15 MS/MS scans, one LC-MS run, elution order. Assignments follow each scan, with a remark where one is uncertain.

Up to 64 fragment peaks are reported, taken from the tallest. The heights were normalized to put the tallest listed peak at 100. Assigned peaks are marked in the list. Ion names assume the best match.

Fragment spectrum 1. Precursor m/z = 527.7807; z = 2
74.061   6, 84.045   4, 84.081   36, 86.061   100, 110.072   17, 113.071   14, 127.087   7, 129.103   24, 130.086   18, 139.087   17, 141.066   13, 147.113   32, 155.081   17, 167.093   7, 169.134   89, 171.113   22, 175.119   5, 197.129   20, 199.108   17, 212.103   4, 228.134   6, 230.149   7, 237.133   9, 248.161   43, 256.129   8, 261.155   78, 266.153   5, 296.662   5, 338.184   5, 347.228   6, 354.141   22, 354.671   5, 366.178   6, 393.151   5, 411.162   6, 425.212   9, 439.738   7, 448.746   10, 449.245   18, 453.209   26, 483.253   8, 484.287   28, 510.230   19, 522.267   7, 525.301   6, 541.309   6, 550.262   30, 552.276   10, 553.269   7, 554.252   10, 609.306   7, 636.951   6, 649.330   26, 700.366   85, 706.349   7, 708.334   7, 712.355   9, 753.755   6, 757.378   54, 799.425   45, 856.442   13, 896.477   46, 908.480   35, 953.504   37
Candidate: unassigned
Measured neutral mass: 1053.547 Da

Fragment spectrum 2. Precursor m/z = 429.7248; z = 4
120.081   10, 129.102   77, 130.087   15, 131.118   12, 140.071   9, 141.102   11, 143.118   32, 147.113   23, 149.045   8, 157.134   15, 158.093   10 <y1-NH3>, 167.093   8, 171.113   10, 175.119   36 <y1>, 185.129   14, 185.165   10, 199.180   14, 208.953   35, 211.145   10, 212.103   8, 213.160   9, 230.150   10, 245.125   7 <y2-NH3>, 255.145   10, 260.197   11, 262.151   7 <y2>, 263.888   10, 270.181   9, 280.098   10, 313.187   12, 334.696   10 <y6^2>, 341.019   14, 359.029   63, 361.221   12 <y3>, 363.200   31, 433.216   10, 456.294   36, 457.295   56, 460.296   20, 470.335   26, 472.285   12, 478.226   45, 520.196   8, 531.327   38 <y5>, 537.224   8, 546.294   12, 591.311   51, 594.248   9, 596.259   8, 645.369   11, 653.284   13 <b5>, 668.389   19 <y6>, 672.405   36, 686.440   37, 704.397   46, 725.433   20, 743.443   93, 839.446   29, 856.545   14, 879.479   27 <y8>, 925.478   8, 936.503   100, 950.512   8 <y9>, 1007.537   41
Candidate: (+57.02)-NC(+57.02)HLAIAPNHAVVSR 35%
Measured neutral mass: 1714.870 Da

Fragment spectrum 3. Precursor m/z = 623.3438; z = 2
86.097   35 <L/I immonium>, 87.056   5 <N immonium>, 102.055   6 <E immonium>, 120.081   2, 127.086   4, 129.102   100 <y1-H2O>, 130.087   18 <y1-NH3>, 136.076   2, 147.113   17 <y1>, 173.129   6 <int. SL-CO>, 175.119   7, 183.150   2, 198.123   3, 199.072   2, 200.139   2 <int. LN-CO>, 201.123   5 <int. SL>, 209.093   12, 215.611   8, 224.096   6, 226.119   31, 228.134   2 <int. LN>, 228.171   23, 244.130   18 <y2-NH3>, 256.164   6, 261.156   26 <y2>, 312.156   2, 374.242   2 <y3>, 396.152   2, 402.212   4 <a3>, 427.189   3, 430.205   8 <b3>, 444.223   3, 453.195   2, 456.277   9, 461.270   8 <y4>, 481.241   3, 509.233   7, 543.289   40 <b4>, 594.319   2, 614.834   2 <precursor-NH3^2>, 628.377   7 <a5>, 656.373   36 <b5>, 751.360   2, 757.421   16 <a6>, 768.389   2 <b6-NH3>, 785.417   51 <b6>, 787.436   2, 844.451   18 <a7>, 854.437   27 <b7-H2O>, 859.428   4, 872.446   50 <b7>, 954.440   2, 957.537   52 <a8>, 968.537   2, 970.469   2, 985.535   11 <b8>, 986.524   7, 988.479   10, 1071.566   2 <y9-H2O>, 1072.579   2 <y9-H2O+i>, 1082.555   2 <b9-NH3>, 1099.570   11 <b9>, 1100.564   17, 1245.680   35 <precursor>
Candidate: RSE(+57.02)LLESLNK 30% or (+57.02)-RSELLESLNK 20%
The fragments leave the site open.
Measured neutral mass: 1244.673 Da

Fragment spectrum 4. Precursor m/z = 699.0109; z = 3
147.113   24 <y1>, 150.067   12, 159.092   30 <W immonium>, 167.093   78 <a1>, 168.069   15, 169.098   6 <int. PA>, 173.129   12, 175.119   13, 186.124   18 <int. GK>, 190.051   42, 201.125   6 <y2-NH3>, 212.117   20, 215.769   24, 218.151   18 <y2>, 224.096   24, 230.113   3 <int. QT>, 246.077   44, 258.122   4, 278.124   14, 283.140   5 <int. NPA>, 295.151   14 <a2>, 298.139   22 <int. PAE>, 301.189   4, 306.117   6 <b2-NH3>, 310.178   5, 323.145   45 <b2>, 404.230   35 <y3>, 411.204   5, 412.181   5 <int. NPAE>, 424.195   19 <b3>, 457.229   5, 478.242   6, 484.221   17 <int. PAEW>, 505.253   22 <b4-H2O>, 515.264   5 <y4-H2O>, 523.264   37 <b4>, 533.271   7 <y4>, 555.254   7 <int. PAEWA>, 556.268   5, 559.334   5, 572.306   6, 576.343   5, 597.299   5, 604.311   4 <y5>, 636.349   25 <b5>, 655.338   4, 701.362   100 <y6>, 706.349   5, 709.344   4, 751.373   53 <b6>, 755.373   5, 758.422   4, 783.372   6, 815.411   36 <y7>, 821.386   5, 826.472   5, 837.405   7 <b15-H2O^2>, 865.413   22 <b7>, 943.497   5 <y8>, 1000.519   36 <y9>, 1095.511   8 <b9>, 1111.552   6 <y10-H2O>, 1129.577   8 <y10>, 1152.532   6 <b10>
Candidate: (+57.02)-HQTVLDNTEGKNPAEWAK 40% or H(+57.02)QTVLDNTEGKNPAEWAK 30%
The fragments leave the site open.
Measured neutral mass: 2094.011 Da

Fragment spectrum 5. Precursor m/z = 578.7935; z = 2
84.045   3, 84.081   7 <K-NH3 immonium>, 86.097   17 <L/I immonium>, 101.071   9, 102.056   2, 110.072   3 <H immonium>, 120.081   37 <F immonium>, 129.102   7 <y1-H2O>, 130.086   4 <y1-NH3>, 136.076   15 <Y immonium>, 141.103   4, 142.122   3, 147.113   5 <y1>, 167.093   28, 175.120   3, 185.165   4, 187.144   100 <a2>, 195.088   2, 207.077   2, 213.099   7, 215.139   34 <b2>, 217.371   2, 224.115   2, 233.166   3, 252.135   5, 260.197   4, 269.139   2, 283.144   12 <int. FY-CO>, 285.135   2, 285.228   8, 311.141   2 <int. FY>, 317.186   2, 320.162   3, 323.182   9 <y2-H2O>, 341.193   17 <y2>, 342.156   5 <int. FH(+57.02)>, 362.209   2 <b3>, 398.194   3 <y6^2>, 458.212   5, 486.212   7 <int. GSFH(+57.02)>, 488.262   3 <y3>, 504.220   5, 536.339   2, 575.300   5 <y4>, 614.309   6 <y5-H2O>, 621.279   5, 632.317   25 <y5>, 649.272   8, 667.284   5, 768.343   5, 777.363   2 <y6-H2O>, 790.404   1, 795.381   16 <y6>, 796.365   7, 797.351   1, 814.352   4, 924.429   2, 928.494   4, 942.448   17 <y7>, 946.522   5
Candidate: TLFYGSFH(+57.02)K 90%
Modifications: carbamidomethylation on H8; Protein: Collagen alpha-1(XII) chain (Col12a1, Q60847); Protein's organism: Mus musculus; Measured neutral mass: 1155.572 Da

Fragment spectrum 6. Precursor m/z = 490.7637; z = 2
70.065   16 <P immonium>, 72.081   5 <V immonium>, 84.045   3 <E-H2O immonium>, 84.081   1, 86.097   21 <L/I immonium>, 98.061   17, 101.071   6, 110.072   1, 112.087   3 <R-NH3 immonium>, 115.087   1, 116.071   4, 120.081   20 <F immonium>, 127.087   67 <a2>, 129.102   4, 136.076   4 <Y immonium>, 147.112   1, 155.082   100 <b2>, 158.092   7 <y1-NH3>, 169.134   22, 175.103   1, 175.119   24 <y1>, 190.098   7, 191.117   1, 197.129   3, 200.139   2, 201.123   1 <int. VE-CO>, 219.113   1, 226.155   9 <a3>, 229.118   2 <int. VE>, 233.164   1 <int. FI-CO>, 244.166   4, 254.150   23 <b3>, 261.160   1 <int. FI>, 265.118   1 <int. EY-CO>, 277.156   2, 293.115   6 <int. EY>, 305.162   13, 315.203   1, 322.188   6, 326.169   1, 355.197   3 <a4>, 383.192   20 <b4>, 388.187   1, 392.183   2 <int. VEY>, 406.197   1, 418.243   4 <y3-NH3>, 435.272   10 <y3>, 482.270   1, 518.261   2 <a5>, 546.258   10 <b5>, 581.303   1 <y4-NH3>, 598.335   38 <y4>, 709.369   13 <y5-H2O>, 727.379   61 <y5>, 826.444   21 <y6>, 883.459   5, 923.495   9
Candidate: PGVEYFIR 95%
Modifications: none; Protein: Tenascin (Tnc, Q80YX1); Protein's organism: Mus musculus; Measured neutral mass: 979.513 Da

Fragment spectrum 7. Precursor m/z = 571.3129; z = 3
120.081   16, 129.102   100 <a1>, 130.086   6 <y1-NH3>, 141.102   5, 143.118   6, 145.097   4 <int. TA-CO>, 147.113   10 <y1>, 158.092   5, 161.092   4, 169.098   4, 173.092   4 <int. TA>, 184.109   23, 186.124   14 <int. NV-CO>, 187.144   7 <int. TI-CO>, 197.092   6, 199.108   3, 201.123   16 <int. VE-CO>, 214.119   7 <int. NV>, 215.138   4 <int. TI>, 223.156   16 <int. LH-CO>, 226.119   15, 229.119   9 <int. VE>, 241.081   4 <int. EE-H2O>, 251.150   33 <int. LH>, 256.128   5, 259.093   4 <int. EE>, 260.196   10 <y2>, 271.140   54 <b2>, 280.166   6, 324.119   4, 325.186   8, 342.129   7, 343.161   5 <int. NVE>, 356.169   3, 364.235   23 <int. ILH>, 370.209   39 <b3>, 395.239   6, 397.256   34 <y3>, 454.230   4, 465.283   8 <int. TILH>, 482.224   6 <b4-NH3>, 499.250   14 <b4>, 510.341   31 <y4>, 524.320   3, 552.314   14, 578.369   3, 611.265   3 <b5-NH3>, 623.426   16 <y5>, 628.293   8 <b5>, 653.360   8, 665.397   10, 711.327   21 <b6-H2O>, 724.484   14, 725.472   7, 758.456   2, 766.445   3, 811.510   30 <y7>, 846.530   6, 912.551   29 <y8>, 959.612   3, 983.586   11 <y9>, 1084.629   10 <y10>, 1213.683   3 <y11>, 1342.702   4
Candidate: (+57.02)-VNVEETATSTILHIK 75%
Measured neutral mass: 1710.917 Da

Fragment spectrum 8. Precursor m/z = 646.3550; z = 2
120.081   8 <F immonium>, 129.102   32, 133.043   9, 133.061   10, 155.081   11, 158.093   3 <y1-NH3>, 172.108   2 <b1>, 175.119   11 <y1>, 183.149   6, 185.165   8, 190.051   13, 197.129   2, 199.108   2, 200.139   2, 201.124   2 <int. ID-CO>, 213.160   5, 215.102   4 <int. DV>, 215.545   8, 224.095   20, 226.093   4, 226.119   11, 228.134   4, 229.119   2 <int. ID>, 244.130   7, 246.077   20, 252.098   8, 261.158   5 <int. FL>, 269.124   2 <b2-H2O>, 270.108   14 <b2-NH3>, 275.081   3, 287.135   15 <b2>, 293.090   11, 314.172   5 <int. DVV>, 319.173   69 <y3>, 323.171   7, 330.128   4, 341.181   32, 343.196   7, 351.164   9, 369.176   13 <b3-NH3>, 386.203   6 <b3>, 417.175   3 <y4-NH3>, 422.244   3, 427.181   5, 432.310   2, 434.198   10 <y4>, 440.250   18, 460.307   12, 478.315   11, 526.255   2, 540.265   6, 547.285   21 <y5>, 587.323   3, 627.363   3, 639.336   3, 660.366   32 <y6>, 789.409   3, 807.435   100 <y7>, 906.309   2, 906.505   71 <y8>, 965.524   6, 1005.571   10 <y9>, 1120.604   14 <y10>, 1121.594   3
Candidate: (+43.01)-KDVVFLIDGSR 90%
Modifications: carbamylation on the N-terminus; Protein: Collagen alpha-3(VI) chain (Col6a3, E9PWQ3); Protein's organism: Mus musculus; Measured neutral mass: 1290.695 Da

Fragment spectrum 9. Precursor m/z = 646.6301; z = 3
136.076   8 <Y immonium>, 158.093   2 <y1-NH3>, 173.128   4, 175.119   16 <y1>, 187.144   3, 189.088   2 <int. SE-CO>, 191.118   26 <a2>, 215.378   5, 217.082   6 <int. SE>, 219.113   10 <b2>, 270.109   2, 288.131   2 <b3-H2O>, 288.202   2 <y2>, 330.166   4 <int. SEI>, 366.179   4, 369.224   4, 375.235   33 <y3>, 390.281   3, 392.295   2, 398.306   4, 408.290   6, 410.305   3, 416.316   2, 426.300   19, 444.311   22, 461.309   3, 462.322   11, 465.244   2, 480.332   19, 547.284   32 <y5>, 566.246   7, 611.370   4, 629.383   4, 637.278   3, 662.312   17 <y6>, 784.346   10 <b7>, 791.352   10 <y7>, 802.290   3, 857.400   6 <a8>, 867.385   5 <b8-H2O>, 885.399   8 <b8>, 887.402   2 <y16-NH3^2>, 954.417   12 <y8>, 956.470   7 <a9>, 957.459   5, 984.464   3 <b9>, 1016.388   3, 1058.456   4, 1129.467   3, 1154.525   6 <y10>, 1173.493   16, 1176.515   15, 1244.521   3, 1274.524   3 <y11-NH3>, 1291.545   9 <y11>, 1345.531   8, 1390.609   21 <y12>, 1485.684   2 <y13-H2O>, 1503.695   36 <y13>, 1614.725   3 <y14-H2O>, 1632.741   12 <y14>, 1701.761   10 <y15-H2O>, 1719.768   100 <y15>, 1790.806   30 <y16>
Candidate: FASEIVDTVYEDGDSIR with a sodium ion in place of a proton (+21.982 Da); the site is not settled 90%
Protein: Collagen alpha-3(VI) chain (Col6a3, E9PWQ3); Protein's organism: Mus musculus; Measured neutral mass: 1936.868 Da

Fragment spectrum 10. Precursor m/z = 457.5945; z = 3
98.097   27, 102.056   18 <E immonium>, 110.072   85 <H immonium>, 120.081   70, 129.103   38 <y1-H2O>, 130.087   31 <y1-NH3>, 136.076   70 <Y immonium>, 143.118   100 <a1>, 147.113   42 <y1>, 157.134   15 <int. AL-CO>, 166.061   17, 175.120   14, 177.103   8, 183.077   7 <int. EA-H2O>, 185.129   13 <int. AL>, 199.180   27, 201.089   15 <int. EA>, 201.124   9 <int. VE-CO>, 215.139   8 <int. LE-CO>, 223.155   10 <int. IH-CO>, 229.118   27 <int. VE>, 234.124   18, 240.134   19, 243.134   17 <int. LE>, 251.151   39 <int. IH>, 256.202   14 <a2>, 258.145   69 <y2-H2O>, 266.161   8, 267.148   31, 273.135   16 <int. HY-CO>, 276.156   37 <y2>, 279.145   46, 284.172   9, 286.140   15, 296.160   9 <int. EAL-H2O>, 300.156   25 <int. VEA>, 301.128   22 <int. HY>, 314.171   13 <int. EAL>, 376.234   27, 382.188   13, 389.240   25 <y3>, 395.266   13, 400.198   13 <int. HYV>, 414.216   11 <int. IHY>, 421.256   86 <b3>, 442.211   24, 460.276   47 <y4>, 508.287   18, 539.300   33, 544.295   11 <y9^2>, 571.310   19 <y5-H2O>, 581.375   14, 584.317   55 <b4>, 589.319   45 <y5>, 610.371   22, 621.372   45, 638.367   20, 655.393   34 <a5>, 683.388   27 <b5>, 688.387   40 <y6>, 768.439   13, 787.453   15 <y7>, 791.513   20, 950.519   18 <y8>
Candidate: (+57.02)-IIHYVVEALEK 70%
Measured neutral mass: 1369.762 Da

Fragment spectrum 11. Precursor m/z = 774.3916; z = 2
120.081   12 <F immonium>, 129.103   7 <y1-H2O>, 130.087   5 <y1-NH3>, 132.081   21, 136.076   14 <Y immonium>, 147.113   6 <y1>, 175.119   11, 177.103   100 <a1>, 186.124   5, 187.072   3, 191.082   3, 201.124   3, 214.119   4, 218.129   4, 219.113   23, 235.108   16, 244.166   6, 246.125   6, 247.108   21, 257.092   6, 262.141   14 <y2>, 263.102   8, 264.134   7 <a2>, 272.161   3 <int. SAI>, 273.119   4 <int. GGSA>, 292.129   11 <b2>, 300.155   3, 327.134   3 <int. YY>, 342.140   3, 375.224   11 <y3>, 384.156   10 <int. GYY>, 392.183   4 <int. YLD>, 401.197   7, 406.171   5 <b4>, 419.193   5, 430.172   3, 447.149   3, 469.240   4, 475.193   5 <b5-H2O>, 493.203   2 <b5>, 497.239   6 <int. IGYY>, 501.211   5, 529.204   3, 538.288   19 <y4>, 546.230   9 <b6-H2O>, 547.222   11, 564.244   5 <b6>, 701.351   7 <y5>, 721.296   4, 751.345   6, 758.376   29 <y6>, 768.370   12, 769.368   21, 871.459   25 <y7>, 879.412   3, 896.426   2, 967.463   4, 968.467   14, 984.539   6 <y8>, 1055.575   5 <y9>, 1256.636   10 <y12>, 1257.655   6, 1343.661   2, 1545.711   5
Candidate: (+57.02)-FSGGSAIIGYYLDK 55%
Measured neutral mass: 1546.769 Da

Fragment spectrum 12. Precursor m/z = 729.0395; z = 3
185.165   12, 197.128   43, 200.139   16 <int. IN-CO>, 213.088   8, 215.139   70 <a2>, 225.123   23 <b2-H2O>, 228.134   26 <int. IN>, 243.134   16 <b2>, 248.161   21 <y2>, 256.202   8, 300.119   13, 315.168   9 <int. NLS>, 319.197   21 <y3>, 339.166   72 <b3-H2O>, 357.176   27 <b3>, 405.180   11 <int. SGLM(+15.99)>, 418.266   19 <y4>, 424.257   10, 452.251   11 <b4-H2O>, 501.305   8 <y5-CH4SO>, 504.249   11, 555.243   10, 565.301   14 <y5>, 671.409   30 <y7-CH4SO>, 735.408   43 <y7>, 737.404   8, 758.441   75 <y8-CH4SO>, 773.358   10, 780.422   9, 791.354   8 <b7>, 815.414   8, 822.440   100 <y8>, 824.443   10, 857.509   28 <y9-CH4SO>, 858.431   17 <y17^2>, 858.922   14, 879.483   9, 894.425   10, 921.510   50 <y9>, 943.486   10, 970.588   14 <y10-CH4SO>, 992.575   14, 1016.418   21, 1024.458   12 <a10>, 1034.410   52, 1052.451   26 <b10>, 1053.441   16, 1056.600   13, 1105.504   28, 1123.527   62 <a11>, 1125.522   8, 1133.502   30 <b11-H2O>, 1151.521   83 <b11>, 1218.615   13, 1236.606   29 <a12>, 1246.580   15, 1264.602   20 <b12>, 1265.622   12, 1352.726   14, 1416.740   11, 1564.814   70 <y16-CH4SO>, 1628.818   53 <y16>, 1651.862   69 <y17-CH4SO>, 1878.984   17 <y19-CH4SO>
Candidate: EINLSPDSSSVIVSGLM(+15.99)VATK and a sodium ion in place of a proton (+21.982 Da), position not fixed by the fragments 90%
Protein: Fibronectin (Fn1, P11276); Protein's organism: Mus musculus; Measured neutral mass: 2184.097 Da

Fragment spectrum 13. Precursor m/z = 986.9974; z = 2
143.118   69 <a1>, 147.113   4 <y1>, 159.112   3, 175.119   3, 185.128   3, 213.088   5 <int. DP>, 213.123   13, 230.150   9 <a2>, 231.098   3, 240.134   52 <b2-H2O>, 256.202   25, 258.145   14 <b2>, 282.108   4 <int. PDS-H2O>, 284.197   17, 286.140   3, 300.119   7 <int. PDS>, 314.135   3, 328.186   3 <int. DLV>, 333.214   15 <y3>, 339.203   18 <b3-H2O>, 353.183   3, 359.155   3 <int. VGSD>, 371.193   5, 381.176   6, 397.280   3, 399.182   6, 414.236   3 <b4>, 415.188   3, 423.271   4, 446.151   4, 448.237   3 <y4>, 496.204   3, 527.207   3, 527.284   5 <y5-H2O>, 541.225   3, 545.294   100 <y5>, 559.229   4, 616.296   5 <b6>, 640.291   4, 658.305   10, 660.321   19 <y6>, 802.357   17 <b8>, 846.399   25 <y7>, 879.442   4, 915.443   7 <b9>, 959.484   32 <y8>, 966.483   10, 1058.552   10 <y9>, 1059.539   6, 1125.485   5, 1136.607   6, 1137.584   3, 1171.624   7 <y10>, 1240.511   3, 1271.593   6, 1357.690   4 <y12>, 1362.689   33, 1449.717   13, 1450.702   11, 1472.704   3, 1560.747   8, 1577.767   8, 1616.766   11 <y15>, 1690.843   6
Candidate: (+57.02)-ISVGSDADLVIWDPDSVK 75%
Measured neutral mass: 1971.980 Da

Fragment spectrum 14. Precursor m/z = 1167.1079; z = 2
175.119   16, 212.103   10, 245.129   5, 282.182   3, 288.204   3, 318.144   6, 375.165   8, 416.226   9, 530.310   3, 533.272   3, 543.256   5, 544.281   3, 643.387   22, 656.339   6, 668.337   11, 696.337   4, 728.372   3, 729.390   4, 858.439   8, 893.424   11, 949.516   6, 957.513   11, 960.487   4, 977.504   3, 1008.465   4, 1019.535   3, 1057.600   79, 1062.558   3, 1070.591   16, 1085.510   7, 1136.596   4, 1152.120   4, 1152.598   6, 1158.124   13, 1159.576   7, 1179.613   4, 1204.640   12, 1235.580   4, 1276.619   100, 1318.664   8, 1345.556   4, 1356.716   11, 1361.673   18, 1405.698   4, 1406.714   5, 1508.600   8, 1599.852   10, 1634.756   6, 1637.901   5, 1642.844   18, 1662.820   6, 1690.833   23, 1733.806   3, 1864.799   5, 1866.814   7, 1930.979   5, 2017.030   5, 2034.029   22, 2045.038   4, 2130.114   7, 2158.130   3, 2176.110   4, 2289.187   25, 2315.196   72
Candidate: none found
Measured neutral mass: 2332.201 Da

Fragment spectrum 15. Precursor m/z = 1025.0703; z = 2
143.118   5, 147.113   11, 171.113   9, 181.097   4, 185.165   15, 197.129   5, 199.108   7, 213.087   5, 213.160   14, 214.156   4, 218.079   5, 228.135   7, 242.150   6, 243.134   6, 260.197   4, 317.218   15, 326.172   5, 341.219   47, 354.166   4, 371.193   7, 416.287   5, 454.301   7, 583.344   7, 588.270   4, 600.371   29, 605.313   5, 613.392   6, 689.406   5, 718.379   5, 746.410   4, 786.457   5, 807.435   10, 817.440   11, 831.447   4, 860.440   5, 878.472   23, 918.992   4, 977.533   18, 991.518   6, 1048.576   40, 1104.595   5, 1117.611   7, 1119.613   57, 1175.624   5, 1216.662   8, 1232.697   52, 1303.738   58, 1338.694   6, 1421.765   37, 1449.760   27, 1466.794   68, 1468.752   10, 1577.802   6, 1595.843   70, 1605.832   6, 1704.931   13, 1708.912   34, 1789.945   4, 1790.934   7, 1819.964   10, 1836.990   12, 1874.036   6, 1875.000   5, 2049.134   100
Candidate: none found
Measured neutral mass: 2048.126 Da

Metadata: Organism: Mus musculus. The study asks whether intra-articular senolytic treatment (UBX0101, a p53/MDM2 interaction inhibitor) changes oxidative post-translational modifications (advanced glycation and lipoxidation end products) and protein abundance in knee joint cartilage of young and aged mice with surgically induced osteoarthritis. Young (10 week) and aged (19 month) male mice received anterior cruciate ligament transection and then vehicle or UBX0101 injections, and cartilage proteins were analysed by label-free proteomics. Experimental condition: strain: C57BL/6; material: knee joint cartilage; health: osteoarthritis (anterior cruciate ligament transection). Digestion was done with trypsin. Which instrument? Q Exactive HF.